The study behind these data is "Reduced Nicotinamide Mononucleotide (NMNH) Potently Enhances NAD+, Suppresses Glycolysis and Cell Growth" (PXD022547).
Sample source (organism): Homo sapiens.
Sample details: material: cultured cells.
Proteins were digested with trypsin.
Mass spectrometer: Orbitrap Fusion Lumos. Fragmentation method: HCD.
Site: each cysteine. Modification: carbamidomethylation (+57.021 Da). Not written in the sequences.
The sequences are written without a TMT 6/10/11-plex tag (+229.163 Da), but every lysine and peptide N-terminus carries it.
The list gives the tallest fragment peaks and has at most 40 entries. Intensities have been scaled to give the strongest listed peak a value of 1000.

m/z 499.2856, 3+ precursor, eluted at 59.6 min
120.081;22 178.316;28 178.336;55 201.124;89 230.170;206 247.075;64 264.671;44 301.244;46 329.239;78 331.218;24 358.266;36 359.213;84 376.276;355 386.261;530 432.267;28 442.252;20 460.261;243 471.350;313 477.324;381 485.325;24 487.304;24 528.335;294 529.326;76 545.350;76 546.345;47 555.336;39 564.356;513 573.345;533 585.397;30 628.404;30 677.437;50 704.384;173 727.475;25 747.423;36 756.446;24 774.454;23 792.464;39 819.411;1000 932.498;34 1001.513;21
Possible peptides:
  ETLMDLSTK - 0.99
Modifications: only the fixed ones; Calculated monoisotopic mass: 1494.8369 Da; Cleavages seen: 8 of 8; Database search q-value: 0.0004; Protein: Carbamoyl-phosphate synthase [ammonia], mitochondrial (CPS1, P31327); Protein positions: 604-612; Order taken from the database: none
What each peak is: 201.12 internal-LS, 230.17 whole tag, 247.08 internal-MD, 331.22 a1, 358.27 y1-H2O, 359.21 b1, 376.28 y1, 432.27 a2, 442.25 b2-H2O, 460.26 b2, 477.32 y2, 545.35 a3, 546.35 y3-H2O, 555.34 b3-H2O, 564.36 y3, 573.35 b3, 677.44 y4, 704.38 b4, 774.45 y5-H2O, 792.46 y5, 819.41 b5, 932.50 b6, 1001.51 b7-H2O